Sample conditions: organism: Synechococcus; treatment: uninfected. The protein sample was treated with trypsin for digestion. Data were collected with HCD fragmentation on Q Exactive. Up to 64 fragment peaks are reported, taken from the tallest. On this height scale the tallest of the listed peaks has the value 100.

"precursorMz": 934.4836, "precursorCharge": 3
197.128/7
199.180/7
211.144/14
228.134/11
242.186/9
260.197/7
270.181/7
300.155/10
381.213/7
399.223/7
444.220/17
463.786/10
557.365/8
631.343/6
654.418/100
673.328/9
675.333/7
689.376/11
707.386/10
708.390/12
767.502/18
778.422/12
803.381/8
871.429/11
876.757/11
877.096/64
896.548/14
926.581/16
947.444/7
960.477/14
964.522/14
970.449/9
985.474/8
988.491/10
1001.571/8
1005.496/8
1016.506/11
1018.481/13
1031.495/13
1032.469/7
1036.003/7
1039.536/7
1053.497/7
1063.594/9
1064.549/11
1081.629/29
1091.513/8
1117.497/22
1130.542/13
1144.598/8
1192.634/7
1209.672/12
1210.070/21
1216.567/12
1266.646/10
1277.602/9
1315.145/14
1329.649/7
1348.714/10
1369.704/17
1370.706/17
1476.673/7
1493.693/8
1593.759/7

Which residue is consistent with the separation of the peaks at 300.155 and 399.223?
The gap amounts to 99.068; the matching residue is valine (V) at residue mass 99.068.

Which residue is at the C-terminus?
Residue: lysine (K).

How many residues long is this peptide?
Peptide length = 26 residues.

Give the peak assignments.
y6	654.418
y10	1081.629
y7	767.502
y8	896.548
b11	1130.542
y11	1209.672
b10	1016.506
b3	300.155
y2-H2O	242.186
b12	1277.602
b14	1493.693
b7	803.381
y5	557.365
b6	675.333
b4-H2O	381.213
y2	260.197
y5-H2O(2+)	270.181
b4	399.223
b14-NH3	1476.673

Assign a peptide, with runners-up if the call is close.
EGLVFEQGGVNFSEVQGQELPPSILK
Reliability: high
Next best: n/a

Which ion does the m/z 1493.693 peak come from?
That peak, m/z 1493.693, is b14: the first 14 residues (EGLVFEQGGVNFSE), charge 1+.

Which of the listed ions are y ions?
y2, y5, y6, y7, y8, y10 and y11.

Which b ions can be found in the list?
b3, b4, b6, b7, b10, b11, b12 and b14.